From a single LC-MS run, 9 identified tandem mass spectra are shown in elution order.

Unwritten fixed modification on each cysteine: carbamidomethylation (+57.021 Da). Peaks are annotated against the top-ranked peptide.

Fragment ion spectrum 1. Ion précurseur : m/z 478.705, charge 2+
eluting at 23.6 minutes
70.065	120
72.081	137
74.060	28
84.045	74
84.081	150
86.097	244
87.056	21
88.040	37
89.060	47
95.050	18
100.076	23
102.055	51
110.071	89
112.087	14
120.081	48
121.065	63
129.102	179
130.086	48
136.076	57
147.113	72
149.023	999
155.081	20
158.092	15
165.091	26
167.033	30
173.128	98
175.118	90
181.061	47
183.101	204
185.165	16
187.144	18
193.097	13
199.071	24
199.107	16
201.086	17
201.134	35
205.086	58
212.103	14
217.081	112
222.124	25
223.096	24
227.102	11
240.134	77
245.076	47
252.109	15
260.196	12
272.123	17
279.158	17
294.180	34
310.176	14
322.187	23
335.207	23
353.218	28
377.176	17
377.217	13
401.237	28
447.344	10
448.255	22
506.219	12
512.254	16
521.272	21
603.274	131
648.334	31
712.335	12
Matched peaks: y1+ +K = 147.11; y2+ +F = 294.18; y4+ +AM(ox) = 512.25; y6+ +AE = 712.34; b2+ +DE = 245.08; y1-H2O+ = 129.10; y1-NH3+ = 130.09; y3-CH4SO+ = 377.22; y4-CH4SO+ = 448.26; y6-CH4SO+ = 648.33; a1+ = 88.04; a2+ = 217.08; imm. E-H2O = 84.05; imm. K-NH3 = 84.08; imm. E = 102.06; imm. F = 120.08
Proposed peptides:
1) DEAEAM(ox)FK	good

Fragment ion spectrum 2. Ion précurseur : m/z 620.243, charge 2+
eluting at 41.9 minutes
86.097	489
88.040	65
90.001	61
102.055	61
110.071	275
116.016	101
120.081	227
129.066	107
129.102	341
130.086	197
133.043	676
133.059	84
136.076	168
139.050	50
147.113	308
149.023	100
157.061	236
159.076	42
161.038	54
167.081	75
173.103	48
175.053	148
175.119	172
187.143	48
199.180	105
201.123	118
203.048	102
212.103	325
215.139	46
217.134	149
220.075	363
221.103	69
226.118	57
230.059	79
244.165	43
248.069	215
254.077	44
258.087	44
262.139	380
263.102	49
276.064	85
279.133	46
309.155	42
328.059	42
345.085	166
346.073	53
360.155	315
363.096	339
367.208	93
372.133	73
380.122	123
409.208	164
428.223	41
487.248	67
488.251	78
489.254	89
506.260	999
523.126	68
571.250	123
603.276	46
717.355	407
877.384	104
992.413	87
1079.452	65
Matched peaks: y1+ +K = 147.11; y2+ +D = 262.14; y3+ +F = 409.21; y4+ +P = 506.26; y6+ +PN = 717.36; y7+ +C = 877.38; y8+ +D = 992.41; y9+ +S = 1079.45; b2+ +CS = 248.07; b3+ +D = 363.10; b4+ +C = 523.13; y1-H2O+ = 129.10; y1-NH3+ = 130.09; y4-H2O+ = 488.25; y5-NH3+ = 603.28; b2-H2O+ = 230.06; b3-H2O+ = 345.09; a1+ = 133.04; a2+ = 220.08; PN internal = 212.10; FD internal = 263.10; DC internal = 276.06; PNP internal = 309.16; PFD internal = 360.16; CPN internal = 372.13; PNPFD internal = 571.25; imm. D = 88.04; imm. F = 120.08
Proposed peptides:
1) CSDCPNPFDK	firm

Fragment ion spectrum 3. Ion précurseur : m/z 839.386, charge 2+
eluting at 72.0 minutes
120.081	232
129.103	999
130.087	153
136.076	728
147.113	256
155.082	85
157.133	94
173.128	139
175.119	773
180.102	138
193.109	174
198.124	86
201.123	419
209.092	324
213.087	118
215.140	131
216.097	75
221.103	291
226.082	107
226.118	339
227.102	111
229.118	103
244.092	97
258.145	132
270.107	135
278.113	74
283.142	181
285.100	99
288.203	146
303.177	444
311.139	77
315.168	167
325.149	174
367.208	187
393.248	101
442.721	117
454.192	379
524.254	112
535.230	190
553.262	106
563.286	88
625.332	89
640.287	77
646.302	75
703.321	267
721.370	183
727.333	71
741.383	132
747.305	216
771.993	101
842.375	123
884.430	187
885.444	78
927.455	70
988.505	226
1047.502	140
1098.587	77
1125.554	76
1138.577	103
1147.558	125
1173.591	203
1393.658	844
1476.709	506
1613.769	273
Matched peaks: y1+ +R = 175.12; y5+ = 625.33; y8+ +YSI = 988.51; y10+ +GQ = 1173.59; y12+ +GY = 1393.66; b2+ +HM(ox) = 285.10; y13-CH4SO+ = 1476.71; b2-CH4SO+ = 221.10; GYG internal = 278.11; imm. Y = 136.08
Proposed peptides:
1) HM(ox)GYGQYSISYTVR	good

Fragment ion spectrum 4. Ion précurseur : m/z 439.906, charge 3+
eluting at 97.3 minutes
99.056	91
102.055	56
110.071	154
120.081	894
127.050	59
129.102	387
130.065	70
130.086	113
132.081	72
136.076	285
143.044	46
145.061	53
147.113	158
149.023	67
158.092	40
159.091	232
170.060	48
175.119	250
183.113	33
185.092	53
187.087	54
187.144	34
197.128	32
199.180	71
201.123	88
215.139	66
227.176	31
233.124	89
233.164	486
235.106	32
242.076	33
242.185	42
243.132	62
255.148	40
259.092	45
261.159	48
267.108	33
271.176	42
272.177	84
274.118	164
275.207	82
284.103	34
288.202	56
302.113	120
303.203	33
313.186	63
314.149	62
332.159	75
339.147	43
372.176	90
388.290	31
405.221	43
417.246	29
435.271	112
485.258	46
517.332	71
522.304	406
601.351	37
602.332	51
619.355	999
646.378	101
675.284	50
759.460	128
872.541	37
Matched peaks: y1+ +K = 147.11; y2+ +K = 275.21; y3+ +I = 388.29; y4+ +E = 517.33; y5+ +E = 646.38; y6+ +I = 759.46; y7+ +I = 872.54; b2+ +GS = 145.06; y1-H2O+ = 129.10; y1-NH3+ = 130.09; b2-H2O+ = 127.05; b3-H2O+ = 242.08; imm. E = 102.06; imm. W = 159.09
Proposed peptides:
1) GSDWIIEEIKK	good

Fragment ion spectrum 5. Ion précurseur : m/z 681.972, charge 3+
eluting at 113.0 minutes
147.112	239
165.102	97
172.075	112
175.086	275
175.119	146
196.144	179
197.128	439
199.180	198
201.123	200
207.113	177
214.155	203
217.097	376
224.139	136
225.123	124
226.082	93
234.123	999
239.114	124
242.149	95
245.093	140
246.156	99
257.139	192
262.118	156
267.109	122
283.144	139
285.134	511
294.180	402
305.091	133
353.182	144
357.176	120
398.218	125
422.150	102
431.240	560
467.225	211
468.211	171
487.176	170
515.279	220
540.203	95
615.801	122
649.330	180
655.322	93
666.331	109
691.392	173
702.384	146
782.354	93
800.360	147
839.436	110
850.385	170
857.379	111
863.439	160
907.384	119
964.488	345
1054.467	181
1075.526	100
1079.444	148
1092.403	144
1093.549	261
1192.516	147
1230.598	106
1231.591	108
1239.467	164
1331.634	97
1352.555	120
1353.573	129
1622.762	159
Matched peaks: y1+ +K = 147.11; y2+ +F = 294.18; y3+ +H = 431.24; y5+ +FI = 691.39; y7+ +GD = 863.44; y8+ +T = 964.49; y9+ +E = 1093.55; y10+ +H = 1230.60; y10++ = 615.80; y11+ +T = 1331.63; y11++ = 666.33; y14+ +GSF = 1622.76; b2+ +NF = 262.12; b3+ +C = 422.15; y9-H2O+ = 1075.53; b2-NH3+ = 245.09; a2+ = 234.12; CGS internal = 305.09; FIH internal = 398.22; y10+ iso1 = 1231.59
Proposed peptides:
1) NFCGSFTHETGDFIHFK	firm

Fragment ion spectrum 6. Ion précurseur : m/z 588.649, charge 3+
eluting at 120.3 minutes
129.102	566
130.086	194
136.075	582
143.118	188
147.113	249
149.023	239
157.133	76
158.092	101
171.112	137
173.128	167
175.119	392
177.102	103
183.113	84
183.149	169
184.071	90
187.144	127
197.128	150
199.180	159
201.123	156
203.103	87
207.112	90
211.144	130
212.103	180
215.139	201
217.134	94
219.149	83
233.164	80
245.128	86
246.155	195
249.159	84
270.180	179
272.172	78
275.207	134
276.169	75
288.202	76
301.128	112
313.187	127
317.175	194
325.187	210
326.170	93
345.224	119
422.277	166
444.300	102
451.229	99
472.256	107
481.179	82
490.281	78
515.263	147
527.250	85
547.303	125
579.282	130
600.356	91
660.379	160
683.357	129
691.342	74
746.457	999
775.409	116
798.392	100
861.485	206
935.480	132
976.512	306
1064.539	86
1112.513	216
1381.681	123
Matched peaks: y1+ +K = 147.11; y2+ +K = 275.21; y3+ +F = 422.28; y6+ +PNL = 746.46; y7+ +D = 861.49; y8+ +D = 976.51; y13+ = 1381.68; y13++ = 691.34; b3+ +VGI = 270.18; y1-NH3+ = 130.09; a2+ = 129.10; PNL internal = 325.19; PNLF internal = 472.26
Proposed peptides:
1) VGIIGGSGFDDPNLFKK	firm

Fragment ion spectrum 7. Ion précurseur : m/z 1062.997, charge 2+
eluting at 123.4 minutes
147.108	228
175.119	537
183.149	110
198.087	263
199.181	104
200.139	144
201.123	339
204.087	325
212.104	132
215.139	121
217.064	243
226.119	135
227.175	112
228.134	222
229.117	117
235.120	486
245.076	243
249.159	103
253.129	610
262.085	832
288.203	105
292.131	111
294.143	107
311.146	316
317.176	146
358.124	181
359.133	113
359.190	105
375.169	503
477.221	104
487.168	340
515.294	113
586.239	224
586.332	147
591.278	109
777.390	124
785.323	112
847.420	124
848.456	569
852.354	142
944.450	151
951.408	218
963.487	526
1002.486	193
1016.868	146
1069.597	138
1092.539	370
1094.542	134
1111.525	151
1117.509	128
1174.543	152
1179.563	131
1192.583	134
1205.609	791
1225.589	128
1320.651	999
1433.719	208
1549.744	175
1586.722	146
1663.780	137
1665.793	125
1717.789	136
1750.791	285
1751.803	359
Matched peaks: y3+ +PDK = 359.19; y4+ +R = 515.29; y5+ +A = 586.33; y7+ +YV = 848.46; y8+ +D = 963.49; y9+ +E = 1092.54; y10+ +L = 1205.61; y11+ +D = 1320.65; y12+ +I = 1433.72; y14+ +DD = 1663.78; y15+ +S = 1750.79; b2+ +M(ox)N = 262.09; b3+ +L = 375.17; b2-CH4SO+ = 198.09; y15+ iso1 = 1751.80
Proposed peptides:
1) M(ox)NLSDDIDLEDYVARPDK	good

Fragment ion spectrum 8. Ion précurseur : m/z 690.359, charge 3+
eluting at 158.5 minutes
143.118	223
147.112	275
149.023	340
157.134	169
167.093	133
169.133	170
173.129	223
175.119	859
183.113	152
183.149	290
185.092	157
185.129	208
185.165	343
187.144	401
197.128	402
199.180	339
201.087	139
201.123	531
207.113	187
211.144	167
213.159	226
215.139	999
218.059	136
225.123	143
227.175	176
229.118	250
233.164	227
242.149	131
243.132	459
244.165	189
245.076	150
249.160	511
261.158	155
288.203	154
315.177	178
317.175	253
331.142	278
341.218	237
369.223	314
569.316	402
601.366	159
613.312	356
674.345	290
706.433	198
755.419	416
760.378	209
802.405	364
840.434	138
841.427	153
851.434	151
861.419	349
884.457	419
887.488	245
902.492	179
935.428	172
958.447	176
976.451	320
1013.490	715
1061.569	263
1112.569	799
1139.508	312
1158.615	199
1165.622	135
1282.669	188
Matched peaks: y1+ +R = 175.12; y5+ = 569.32; y7+ +SV = 755.42; y8+ +E = 884.46; y9+ +E = 1013.49; y10+ +V = 1112.57; y12+ +GI = 1282.67; b2+ +EL = 243.13; b2-H2O+ = 225.12; a2+ = 215.14; GIC internal = 331.14
Proposed peptides:
1) ELLTGICGIVEESVTGVHR	good
Apparently also in the isolation window: ELYDTFSFFGR [z=2] - y5+ = 613.31; y6+ = 760.38; y7+ = 861.42; y8+ = 976.45; y9+ = 1139.51

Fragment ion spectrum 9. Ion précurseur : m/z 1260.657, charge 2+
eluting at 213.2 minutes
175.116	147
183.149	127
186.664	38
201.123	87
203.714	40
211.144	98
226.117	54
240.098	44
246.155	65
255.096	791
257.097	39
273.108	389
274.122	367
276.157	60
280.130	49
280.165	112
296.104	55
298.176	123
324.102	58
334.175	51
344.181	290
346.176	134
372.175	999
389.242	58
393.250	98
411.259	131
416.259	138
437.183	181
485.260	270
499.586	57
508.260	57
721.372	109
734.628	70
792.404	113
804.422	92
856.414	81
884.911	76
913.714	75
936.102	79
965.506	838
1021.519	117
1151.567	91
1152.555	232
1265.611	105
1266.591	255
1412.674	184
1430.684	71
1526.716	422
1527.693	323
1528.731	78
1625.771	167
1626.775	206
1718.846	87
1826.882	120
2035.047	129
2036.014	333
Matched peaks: y1+ +R = 175.12; y2+ +A = 246.16; y4+ +GL = 416.26; y9+ = 965.51; y11+ +AD = 1151.57; y12+ +N = 1265.61; y13+ +F = 1412.67; y14+ +N = 1526.72; y15+ +V = 1625.77; y19+ = 2036.01; b2+ +(ac)-TE = 273.11; b3+ +V = 372.18; b4+ +L = 485.26; y7-NH3+ = 804.42; b2-H2O+ = 255.10; a3+ = 344.18; LP-CO internal = 183.15; IS internal = 201.12; LP internal = 211.14; PIS-H2O internal = 280.17; PIS internal = 298.18; GYL internal = 334.18; LPIS internal = 411.26; y15+ iso1 = 1626.78
Proposed peptides:
1) (ac)-TEVLPISLVNFNADSGYLEGLAR	firm
Apparently also in the isolation window: LCYVALDFEQEMGTAASSSALEK [z=2] - b2+ = 274.12; b3+ = 437.18; y7+ = 721.37; y8+ = 792.40; y11+ = 1021.52; y12+ = 1152.56

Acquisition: This one is from Schistosoma mansoni. Sample conditions: material: male posterior third (back end); time: adult, 45 days after mouse infection; sex: male. For digestion, trypsin was used.